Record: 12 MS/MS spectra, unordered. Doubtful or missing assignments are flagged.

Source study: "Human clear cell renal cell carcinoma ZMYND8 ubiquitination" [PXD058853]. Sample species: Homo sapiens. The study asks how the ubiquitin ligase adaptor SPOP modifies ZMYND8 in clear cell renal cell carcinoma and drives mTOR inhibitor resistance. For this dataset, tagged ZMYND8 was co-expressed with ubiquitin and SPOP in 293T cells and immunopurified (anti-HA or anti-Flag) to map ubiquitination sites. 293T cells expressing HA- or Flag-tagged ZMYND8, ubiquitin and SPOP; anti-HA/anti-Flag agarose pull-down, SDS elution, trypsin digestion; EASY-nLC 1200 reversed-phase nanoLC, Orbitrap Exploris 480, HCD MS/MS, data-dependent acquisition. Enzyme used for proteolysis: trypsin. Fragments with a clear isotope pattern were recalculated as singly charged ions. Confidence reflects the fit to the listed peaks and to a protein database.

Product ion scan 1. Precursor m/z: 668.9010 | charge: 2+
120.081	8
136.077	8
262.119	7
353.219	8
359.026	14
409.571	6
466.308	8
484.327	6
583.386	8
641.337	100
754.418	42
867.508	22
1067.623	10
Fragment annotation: 641.337 (y6); 754.418 (y7); 867.508 (y8); 1067.623 (y10); 583.386 (b6)
Shortlist: {"GLVSLLLPSAPNR": "very likely"}
Cleavages seen: 4 of 12
Protein: Poly(A) RNA polymerase, mitochondrial (MTPAP, Q9NVV4)
Location: 526-538

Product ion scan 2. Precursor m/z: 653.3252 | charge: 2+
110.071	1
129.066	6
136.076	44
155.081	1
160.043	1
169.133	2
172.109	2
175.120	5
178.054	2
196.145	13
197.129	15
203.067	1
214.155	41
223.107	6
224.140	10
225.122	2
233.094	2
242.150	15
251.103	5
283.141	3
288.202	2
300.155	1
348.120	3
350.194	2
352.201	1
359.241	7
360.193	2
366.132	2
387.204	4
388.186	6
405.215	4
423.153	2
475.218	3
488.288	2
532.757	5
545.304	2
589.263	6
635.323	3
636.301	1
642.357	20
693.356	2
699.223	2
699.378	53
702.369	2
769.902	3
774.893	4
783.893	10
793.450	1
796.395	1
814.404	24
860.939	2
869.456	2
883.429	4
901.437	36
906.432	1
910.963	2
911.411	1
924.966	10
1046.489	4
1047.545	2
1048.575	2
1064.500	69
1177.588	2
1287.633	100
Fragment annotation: 175.120 (y1); 288.202 (y2); 359.241 (y3); 488.288 (y4); 545.304 (y5); 642.357 (y6); 699.378 (y7); 350.194 (y7 2+); 814.404 (y8); 901.437 (y9); 1064.500 (y10); 532.757 (y10 2+); 1177.588 (y11); 242.150 (b2); 405.215 (b3); 796.395 (y8-H2O); 883.429 (y9-H2O); 1046.489 (y10-H2O); 224.140 (b2-H2O); 225.122 (b2-NH3); 387.204 (b3-H2O); 388.186 (b3-NH3); 475.218 (b4-NH3); 589.263 (b5-H2O); 214.155 (a2); 155.081 (int(GP)); 203.067 (int(SD)); 223.107 (int(YS-CO)); 233.094 (int(YS-H2O)); 251.103 (int(YS)); 348.120 (int(YSD-H2O)); 366.132 (int(YSD)); 423.153 (int(YSDG)); 136.076 (Imm-Y)
Shortlist: {"QIYSDGPGEALR": "near certain"}
Cleavages seen: 11 of 11
Protein: ATP-dependent RNA helicase DDX3X (DDX3X, O00571)
Location: 241-252

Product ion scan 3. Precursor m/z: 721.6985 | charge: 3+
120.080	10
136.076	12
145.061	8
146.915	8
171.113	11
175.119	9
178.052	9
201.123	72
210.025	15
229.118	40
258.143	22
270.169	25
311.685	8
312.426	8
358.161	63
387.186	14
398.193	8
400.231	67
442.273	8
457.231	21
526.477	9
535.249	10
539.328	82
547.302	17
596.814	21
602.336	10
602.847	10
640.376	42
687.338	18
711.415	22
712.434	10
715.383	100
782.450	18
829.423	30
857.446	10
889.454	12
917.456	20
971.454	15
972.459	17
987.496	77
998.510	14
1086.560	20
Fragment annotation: 175.119 (y1); 442.273 (y4); 539.328 (y5); 270.169 (y5 2+); 640.376 (y6); 711.415 (y7); 782.450 (y8); 998.510 (y10); 596.814 (y12 2+); 145.061 (b2); 258.143 (b3); 387.186 (b4); 971.454 (b9); 311.685 (y6-H2O 2+); 120.080 (Imm-F); 972.459 (b9 isotope)
Shortlist: {"SGLEFVSHNPPSEAATPPVAR": "near certain"}
Cleavages seen: 11 of 20
Protein: Ataxin-2 (ATXN2, Q99700)
Location: 645-665

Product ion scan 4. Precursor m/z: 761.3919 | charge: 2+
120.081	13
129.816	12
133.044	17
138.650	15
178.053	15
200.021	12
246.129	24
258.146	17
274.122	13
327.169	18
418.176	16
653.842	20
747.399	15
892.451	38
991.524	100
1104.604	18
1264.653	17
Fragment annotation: 892.451 (y7); 991.524 (y8); 1104.604 (y9); 1264.653 (y10); 258.146 (b3); 418.176 (b4); 246.129 (int(LC[Carbamidomethyl]-CO)); 274.122 (int(LC[Carbamidomethyl])); 120.081 (Imm-F); 133.044 (Imm-C(cam))
Shortlist: {"SGLC[Carbamidomethyl]IVNDELFVR": "very likely"}
Cleavages seen: 4 of 12
Protein: Nuclear RNA export factor 1 (NXF1, Q9UBU9)
Location: 525-537

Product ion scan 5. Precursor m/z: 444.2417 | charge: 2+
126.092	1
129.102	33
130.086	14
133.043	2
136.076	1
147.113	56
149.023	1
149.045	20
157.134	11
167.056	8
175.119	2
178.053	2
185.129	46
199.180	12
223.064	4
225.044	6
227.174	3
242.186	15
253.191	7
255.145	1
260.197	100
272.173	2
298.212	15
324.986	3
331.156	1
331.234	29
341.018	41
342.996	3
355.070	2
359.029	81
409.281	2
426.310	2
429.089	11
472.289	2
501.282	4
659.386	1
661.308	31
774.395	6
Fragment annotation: 175.119 (y1); 272.173 (y2); 501.282 (y4); 661.308 (y5); 331.156 (y5 2+); 774.395 (y6); 227.174 (b2); 255.145 (y2-NH3); 199.180 (a2); 133.043 (Imm-C(cam))
Shortlist: {"IIC[Carbamidomethyl]TQPR": "likely"}

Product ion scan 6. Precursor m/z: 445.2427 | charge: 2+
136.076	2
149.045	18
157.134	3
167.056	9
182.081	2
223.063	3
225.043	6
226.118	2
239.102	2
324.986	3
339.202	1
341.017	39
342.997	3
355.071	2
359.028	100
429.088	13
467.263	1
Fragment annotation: 182.081 (y1); 239.102 (y2); 157.134 (a2); 136.076 (Imm-Y)
Shortlist: {"AIPQLQGY": "toss-up"}

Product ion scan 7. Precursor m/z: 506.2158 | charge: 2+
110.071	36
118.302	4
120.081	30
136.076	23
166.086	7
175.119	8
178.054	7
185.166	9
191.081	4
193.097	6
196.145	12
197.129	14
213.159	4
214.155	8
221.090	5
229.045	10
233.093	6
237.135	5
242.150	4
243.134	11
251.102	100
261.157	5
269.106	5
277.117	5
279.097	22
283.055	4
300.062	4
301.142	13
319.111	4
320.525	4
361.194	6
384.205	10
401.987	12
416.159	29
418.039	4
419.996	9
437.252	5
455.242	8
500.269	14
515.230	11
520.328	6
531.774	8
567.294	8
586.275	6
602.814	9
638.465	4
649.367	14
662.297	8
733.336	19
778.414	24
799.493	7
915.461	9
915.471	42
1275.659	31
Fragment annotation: 416.159 (y3); 515.230 (y4); 662.297 (y5); 279.097 (b2); 733.336 (b6); 251.102 (a2); 237.135 (int(VH)); 269.106 (int(HM)); 384.205 (int(FVH)); 455.242 (int(AFVH)); 110.071 (Imm-H); 120.081 (Imm-F); 136.076 (Imm-Y)
Shortlist: {"DYAFVHME": "near certain"}
Cleavages seen: 5 of 7

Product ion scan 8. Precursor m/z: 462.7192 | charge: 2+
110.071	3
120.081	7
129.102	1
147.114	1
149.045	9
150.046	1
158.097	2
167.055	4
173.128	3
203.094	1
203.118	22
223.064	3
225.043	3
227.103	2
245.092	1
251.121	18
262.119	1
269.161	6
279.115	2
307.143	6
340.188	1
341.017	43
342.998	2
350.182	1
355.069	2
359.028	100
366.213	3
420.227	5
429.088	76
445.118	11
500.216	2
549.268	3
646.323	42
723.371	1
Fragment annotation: 147.114 (y1); 307.143 (y2); 420.227 (y3); 549.268 (y4); 646.323 (y5); 279.115 (b2); 129.102 (y1-H2O); 251.121 (a2); 340.188 (int(PEI)); 500.216 (int(PEIC[Carbamidomethyl])); 120.081 (Imm-F)
Shortlist: {"FMPEIC[Carbamidomethyl]K": "near certain"}
Cleavages seen: 5 of 6
Protein: Zinc finger CCCH-type antiviral protein 1 (ZC3HAV1, Q7Z2W4)
Location: 145-151

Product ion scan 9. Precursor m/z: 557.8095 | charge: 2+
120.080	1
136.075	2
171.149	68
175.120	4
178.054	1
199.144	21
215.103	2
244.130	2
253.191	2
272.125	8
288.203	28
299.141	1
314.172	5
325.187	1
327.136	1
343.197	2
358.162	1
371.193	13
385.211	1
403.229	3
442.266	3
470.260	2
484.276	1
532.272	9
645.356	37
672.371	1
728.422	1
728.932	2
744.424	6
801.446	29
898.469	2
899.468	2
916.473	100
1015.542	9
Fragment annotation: 175.120 (y1); 288.203 (y2); 403.229 (y3); 532.272 (y4); 645.356 (y5); 744.424 (y6); 801.446 (y7); 916.473 (y8); 1015.542 (y9); 199.144 (b2); 314.172 (b3); 371.193 (b4); 470.260 (b5); 898.469 (y8-H2O); 171.149 (a2); 343.197 (a4); 442.266 (a5); 215.103 (int(VD)); 272.125 (int(VDG)); 358.162 (int(LED)); 385.211 (int(DGVL)); 899.468 (y8-H2O isotope)
Shortlist: {"VVDGVLEDIR": "near certain"}
Cleavages seen: 9 of 9
Protein: Regulator of nonsense transcripts 2 (UPF2, Q9HAU5)
Location: 845-854

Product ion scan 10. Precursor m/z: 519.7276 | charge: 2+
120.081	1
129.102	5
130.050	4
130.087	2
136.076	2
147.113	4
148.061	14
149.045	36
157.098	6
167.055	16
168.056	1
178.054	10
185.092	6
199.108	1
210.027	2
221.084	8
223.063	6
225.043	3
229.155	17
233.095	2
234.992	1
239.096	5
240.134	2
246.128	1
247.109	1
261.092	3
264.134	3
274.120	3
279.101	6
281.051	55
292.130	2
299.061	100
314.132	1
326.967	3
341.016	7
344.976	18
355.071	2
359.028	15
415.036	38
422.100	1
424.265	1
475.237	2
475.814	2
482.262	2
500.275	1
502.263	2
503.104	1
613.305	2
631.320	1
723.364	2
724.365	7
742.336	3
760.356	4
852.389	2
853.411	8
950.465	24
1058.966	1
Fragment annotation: 148.061 (y1); 279.101 (y2); 500.275 (b4); 760.356 (b6); 130.050 (y1-H2O); 261.092 (y2-H2O); 240.134 (b2-H2O); 482.262 (b4-H2O); 613.305 (b5-H2O)
Shortlist: {"EKLEMEME": "likely"}

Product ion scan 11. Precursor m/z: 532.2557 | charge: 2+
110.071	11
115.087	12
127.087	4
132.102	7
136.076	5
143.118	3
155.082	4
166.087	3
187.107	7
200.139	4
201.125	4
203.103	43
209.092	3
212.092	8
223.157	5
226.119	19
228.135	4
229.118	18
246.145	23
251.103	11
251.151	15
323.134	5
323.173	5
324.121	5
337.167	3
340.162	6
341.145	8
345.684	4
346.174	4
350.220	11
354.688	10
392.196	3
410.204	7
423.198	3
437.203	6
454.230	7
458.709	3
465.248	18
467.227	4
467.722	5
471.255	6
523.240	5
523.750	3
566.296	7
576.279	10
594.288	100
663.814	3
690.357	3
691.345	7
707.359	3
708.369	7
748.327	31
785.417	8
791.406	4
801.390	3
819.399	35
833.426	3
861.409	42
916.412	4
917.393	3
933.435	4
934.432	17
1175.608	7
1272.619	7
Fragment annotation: 203.103 (y2); 785.417 (y7); 748.327 (b6); 861.409 (b7); 251.103 (a2); 523.750 (p-NH3 2+); 136.076 (Imm-Y)
Shortlist: {"DYTRPDLPS": "long shot"}

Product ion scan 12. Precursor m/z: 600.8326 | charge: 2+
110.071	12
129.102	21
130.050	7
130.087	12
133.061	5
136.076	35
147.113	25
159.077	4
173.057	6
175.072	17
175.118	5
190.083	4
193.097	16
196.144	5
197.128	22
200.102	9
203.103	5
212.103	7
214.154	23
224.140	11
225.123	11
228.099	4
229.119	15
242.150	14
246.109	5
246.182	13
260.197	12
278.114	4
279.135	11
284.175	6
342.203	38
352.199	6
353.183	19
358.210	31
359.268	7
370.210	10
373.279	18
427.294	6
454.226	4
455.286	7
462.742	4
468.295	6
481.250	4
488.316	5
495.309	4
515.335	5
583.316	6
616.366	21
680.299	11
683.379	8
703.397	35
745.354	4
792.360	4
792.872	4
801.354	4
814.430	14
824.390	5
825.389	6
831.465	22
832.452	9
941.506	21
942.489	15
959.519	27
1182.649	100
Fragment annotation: 147.113 (y1); 246.182 (y2); 359.268 (y3); 488.316 (y4); 616.366 (y6); 703.397 (y7); 352.199 (y7 2+); 831.465 (y8); 959.519 (y9); 242.150 (b2); 370.210 (b3); 129.102 (y1-H2O); 130.087 (y1-NH3); 814.430 (y8-NH3); 941.506 (y9-H2O); 942.489 (y9-NH3); 224.140 (b2-H2O); 225.123 (b2-NH3); 353.183 (b3-NH3); 824.390 (b8-H2O); 825.389 (b8-NH3); 214.154 (a2); 342.203 (int(ELV))
Shortlist: {"QLQQSGAELVK": "near certain"}
Cleavages seen: 8 of 10